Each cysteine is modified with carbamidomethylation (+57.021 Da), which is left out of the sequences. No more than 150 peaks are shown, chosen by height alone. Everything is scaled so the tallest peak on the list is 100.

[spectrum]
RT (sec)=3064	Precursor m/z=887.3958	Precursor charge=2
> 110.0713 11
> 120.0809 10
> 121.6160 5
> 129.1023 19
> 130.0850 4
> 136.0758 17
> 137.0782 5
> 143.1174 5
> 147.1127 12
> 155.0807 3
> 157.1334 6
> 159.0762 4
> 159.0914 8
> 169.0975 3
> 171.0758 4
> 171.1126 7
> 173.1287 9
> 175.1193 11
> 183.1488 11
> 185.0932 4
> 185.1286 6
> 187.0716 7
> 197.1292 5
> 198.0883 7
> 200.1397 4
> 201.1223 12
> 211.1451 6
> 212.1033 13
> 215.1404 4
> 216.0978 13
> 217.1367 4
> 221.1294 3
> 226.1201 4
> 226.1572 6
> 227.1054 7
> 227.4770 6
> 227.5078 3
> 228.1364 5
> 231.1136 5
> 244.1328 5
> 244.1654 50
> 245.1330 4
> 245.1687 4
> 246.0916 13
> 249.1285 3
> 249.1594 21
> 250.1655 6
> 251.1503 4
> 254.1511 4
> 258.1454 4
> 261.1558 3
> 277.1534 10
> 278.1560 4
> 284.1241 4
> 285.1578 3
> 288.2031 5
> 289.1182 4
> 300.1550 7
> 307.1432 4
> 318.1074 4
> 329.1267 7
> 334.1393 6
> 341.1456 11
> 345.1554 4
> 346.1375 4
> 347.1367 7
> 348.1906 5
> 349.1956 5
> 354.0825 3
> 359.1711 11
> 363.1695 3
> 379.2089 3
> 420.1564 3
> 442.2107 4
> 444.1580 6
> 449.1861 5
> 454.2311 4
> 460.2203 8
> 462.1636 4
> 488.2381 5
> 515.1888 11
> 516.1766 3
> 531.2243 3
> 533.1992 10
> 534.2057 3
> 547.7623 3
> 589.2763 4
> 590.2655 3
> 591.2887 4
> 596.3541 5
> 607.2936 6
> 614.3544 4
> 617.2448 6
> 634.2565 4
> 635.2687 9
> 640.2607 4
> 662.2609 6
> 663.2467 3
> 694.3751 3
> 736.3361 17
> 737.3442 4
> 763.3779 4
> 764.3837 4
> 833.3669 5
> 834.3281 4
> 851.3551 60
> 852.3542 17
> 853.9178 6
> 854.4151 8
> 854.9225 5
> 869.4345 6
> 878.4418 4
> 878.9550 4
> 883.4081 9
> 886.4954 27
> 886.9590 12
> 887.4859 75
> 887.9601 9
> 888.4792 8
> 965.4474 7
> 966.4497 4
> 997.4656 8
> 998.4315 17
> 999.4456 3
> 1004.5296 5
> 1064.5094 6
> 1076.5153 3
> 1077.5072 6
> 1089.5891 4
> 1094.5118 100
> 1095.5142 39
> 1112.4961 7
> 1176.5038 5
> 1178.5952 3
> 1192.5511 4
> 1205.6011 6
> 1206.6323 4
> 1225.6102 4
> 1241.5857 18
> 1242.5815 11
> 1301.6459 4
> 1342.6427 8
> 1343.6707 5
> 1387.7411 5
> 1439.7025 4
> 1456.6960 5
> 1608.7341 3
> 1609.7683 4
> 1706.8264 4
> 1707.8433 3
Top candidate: ADMNTFPNFTFEDPK [99%]
Theoretical neutral mass: 1772.7716 Da | Mass error: +3.1 ppm | Intensity explained: 34% | From protein: ATP synthase peripheral stalk subunit F6, mitochondrial (ATP5PF, P02721) | Protein positions: 85-99 | Organism: Bos taurus | Measured neutral mass: 1772.777 Da | Residues whose order the peaks leave open: A1-D2, F9-F11, E12-D13
Identified fragments: 120.0809 = immonium F | 129.1023 = y1-H2O+ | 130.0850 = y1-NH3+ | 147.1127 = y1+ | 159.0762 = a2+ | 187.0716 = b2+ | 226.1572 = y2-H2O+ | 244.1654 = y2+ | 245.1687 = y2+ isotope | 318.1074 = b3+ | 329.1267 = int MNT-H2O | 345.1554 = int NTF-H2O | 347.1367 = int MNT | 359.1711 = int FPN | 363.1695 = int NTF | 442.2107 = y7++ | 460.2203 = int NTFP | 462.1636 = int DMNT | 488.2381 = y4+ | 515.1888 = b5-H2O+ | 516.1766 = b5-NH3+ | 533.1992 = b5+ | 534.2057 = b5+ isotope | 547.7623 = y9++ | 662.2609 = b6-H2O+ | 663.2467 = b6-NH3+ | 883.4081 = y7+ | 997.4656 = y8+ | 1076.5153 = y9-H2O+ | 1077.5072 = y9-NH3+ | 1094.5118 = y9+ | 1095.5142 = y9+ isotope | 1241.5857 = y10+ | 1242.5815 = y10+ isotope | 1342.6427 = y11+ | 1456.6960 = y12+

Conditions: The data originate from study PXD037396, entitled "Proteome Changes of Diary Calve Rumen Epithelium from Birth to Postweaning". The material is from Bos taurus. The sample: strain: Holstein; material: rumen epithelium. Digestion protease: trypsin. Which instrument and fragmentation? Q Exactive HF and HCD.